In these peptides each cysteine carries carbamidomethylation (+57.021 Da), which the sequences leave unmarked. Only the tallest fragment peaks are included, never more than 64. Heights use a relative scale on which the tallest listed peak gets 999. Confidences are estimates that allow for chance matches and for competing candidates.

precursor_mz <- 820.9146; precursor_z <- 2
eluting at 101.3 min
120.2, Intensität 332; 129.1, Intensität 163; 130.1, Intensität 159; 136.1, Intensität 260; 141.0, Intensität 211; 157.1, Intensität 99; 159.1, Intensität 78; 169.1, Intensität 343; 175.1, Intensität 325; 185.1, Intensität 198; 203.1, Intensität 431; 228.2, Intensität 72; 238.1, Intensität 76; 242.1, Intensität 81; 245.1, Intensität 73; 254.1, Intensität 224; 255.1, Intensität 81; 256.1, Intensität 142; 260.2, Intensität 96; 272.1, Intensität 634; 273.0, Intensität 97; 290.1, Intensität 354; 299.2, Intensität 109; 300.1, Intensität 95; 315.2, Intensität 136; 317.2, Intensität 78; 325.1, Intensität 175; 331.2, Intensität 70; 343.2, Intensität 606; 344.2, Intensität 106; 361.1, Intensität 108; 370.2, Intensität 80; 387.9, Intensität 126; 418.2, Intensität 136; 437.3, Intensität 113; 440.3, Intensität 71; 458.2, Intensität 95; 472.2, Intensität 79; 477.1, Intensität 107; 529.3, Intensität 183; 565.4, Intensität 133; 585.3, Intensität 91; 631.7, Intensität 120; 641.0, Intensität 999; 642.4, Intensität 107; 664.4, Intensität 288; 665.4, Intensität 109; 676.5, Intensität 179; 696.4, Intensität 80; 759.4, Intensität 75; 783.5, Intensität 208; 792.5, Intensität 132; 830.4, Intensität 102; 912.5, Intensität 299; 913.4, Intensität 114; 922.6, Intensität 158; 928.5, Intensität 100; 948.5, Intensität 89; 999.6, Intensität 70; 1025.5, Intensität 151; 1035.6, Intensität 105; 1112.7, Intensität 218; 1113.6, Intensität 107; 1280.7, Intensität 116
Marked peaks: 260.2 y2, 331.2 y3, 418.2 y4, 565.4 y5, 696.4 y6, 783.5 y7, 912.5 y8, 1025.5 y9, 1112.7 y10, 1280.7 y12, 641.0 y12^2+, 676.5 y13^2+, 203.1 b2, 290.1 b3, 361.1 b4, 458.2 b5, 529.3 b6, 129.1 y1-18, 185.1 b2-18, 272.1 b3-18, 343.2 b4-18, 440.3 b5-18, 175.1 a2, 830.4 a9, 120.2 imm F, 913.4 y8 iso1, 1113.6 y10 iso1
Peptide: TTSAPASLESMFSALK
Confidence in the match: 99%
Modified residues: none | Molecular formula: C71H117N17O25S | Calculated mass: 1639.8127 Da | Intensity explained: 58% | Bonds covered: 13 of 15 | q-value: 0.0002 | Observed mass: 1639.815 Da

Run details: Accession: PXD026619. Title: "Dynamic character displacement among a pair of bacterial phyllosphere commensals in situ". Species in the dataset: Rhizobium sp. Leaf68 and Sphingomonas sp. Leaf257. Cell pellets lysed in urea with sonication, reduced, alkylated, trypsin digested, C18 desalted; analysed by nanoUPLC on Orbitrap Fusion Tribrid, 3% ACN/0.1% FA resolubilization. Digestion: trypsin. Spectra were acquired by HCD fragmentation; the instrument was Orbitrap Fusion. Fragment masses are of low resolution, good to about 0.5 m/z.